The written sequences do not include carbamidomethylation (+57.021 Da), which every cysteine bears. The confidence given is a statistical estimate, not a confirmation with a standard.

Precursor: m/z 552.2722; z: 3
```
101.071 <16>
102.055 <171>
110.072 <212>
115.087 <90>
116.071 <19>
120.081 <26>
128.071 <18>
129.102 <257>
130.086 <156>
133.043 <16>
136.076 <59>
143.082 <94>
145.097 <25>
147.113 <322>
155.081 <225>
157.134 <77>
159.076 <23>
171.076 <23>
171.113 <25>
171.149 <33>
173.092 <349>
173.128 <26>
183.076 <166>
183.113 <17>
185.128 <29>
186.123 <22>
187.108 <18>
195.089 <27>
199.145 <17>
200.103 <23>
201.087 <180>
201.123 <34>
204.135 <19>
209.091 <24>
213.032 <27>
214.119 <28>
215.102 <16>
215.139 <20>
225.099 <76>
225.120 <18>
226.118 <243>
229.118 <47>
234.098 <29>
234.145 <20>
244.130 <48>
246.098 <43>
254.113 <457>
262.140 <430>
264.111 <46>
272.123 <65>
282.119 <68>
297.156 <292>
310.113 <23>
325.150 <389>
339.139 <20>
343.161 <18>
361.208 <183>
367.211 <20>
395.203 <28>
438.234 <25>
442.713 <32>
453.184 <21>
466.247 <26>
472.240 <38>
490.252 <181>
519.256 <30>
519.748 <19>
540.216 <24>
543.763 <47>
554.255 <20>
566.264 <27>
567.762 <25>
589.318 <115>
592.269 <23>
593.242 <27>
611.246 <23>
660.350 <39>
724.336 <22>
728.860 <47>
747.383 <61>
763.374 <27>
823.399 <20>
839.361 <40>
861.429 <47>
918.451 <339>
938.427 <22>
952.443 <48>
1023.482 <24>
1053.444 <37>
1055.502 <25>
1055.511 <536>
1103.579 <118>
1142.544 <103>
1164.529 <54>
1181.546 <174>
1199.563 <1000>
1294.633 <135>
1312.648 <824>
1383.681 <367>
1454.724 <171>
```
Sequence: EAAALGSHGNSAVEVDK - 0.99
Modified residues: none; Protein match: V-type proton ATPase subunit G (atp6v1g1, Q6PBR5); Location: 59-75
Fragment assignments: 147.113 = y1, 262.140 = y2, 361.208 = y3, 490.252 = y4, 589.318 = y5, 660.350 = y6, 747.383 = y7, 861.429 = y8, 918.451 = y9, 1055.511 = y10, 1142.544 = y11, 1199.563 = y12, 1312.648 = y13, 1383.681 = y14, 1454.724 = y15, 201.087 = b2, 272.123 = b3, 343.161 = b4, 129.102 = y1-18, 130.086 = y1-17, 472.240 = y4-18, 519.256 = y10-18^2, 519.748 = y10-17^2, 1181.546 = y12-18, 1294.633 = y13-18, 183.076 = b2-18, 254.113 = b3-18, 325.150 = b4-18, 438.234 = b5-18, 102.055 = a1, 173.092 = a2, 244.130 = a3, 115.087 = internal AA-28, 143.082 = internal AA, 157.134 = internal AL-28, 159.076 = internal SA, 171.113 = internal LG, 185.128 = internal AL, 187.108 = internal VD-28, 195.089 = internal HG, 201.123 = internal VE-28, 214.119 = internal AAA, 215.102 = internal VD, 225.099 = internal SH, 229.118 = internal VE, 264.111 = internal GSH-18, 282.119 = internal GSH, 339.139 = internal GSHG, 395.203 = internal LGSH, 110.072 = immonium H

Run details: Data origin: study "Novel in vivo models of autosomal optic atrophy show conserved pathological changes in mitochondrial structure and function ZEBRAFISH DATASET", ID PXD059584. Organism of origin: Danio rerio. Recorded for this sample: material: larval heads. Protein cleavage by trypsin. What were the spectra measured on? Q Exactive. Processing: isotope clusters collapsed and converted to charge 1; other peaks left as measured.